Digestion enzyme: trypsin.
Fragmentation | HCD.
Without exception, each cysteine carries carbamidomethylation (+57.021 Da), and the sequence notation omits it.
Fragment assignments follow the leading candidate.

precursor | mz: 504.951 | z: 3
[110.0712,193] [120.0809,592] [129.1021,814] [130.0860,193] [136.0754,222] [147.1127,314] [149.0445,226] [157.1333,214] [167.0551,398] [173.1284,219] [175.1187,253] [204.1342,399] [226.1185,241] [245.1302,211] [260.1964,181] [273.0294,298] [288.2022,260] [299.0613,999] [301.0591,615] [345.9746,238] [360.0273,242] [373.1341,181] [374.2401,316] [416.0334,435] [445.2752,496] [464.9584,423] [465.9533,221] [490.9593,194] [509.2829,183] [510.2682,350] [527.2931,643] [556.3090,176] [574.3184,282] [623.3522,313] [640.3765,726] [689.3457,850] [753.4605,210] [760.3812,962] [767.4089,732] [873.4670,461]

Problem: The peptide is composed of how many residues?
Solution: 15 residues in total.

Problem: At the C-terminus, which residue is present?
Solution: K (lysine).

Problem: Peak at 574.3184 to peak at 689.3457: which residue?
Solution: Taking the difference yields 115.0273, in agreement with aspartate (D), residue mass 115.0269.

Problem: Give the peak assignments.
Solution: 129.1021: y1-H2O+, 130.0860: y1-NH3+, 147.1127: y1+, 204.1342: y2+, 226.1185: b2-NH3+, 373.1341: int DEAG, 374.2401: y4+, 445.2752: y5+, 509.2829: b5-H2O+, 510.2682: b5-NH3+, 527.2931: b5+, 556.3090: y6-H2O+, 574.3184: y6+, 623.3522: b6-NH3+, 640.3765: b6+, 689.3457: y7+, 753.4605: b7+, 760.3812: y8+, 873.4670: y9+

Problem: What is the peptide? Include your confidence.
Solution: KNLNGILADEAGLGK
Confidence in the match: 99%

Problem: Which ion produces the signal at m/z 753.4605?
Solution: The ion b7+ gives the peak at m/z 753.4605; it corresponds to the first 7 residues (KNLNGIL), charge 1+.

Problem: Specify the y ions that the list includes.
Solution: y1, y2, y4, y5, y6, y7, y8 and y9.

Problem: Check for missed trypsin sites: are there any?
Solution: Yes: after K1 (1 in all).

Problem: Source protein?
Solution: E1A-binding protein p400 (EP400, Q96L91), residues 1108 to 1122.